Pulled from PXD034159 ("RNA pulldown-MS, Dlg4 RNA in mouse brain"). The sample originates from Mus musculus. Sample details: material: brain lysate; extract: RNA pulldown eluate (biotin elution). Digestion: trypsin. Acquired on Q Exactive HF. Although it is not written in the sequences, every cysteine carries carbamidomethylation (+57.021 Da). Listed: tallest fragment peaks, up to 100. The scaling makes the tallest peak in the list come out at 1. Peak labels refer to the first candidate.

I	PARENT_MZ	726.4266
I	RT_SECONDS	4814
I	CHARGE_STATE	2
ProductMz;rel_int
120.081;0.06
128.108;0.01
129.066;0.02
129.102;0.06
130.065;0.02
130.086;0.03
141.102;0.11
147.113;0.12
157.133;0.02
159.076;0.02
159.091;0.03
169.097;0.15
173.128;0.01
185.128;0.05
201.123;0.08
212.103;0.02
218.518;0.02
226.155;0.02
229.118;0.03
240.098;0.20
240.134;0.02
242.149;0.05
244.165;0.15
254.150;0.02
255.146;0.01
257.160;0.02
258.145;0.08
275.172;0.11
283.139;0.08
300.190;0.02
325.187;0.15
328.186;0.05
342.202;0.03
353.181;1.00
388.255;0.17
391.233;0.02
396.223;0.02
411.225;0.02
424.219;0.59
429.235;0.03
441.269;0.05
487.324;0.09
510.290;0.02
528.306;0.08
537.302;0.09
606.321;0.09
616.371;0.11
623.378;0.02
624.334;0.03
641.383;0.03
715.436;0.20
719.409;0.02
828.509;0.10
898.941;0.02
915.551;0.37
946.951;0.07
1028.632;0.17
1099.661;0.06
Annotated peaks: y1 (147.113) | y2 (275.172) | y3 (388.255) | y4 (487.324) | y5 (616.371) | y6 (715.436) | y8 (915.551) | y9 (1028.632) | y10 (1099.661) | b2 (240.098) | b3 (353.181) | b4 (424.219) | b5 (537.302) | b6 (624.334) | y1-H2O (129.102) | y1-NH3 (130.086) | y2-H2O (257.160) | y2-NH3 (258.145) | b6-H2O (606.321) | b7-H2O (719.409) | a2 (212.103) | a3 (325.187) | a4 (396.223) | LA-CO internal (157.133) | LS-CO internal (173.128) | LA internal (185.128) | LS internal (201.123) | VE internal (229.118) | QL internal (242.149) | SLV internal (300.190) | VEV internal (328.186) | LVE internal (342.202) | SLVE internal (429.235) | LVEV internal (441.269)
Suggested sequence: [Gln->pyro-Glu]-QQLALSLVEVLQK
Reliability: 0.99
PTMs: cyclisation to pyroglutamate on the N-terminus
Formula: C66H114N16O20
Explained intensity: 79%
Backbone bonds with an ion: 11 of 12
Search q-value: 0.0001
Taxon: Mus musculus